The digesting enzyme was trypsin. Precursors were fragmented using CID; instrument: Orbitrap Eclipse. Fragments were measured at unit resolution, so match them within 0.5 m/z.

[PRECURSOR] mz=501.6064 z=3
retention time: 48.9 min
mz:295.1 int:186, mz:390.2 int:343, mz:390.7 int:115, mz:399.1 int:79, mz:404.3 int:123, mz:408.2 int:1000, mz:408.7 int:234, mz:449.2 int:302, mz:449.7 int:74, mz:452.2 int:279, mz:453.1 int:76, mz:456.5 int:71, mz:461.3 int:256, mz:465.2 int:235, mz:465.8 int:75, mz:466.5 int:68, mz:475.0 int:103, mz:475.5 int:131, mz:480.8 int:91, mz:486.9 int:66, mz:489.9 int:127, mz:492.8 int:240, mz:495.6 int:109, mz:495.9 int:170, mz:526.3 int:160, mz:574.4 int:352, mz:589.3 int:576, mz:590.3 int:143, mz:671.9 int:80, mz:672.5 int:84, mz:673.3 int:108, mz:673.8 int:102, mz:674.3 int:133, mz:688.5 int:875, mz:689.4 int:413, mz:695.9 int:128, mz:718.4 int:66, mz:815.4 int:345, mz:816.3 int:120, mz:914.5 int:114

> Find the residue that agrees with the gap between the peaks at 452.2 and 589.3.
The match is histidine (H): gap 137.1, residue mass 137.1.

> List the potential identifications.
{"[TMTpro]-VGLNPEHYNR": "very strong, 99%"}

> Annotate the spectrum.
y(6)^2 408.2
b(4) 688.5
y(4) 589.3
b(4) 13C 689.4
b(3) 574.4
y(6) 815.4
y(3) 452.2
b(2) 461.3
y(7)^2 465.2
y(4)^2 295.1
precursor-H2O^3 495.9
b(7)^2 526.3
y(4) 13C 590.3
b(1) 404.3
y(6) 13C 816.3
b(6) 914.5
y(6)-H2O^2 399.1
y(3) 13C 453.1
y(5) 718.4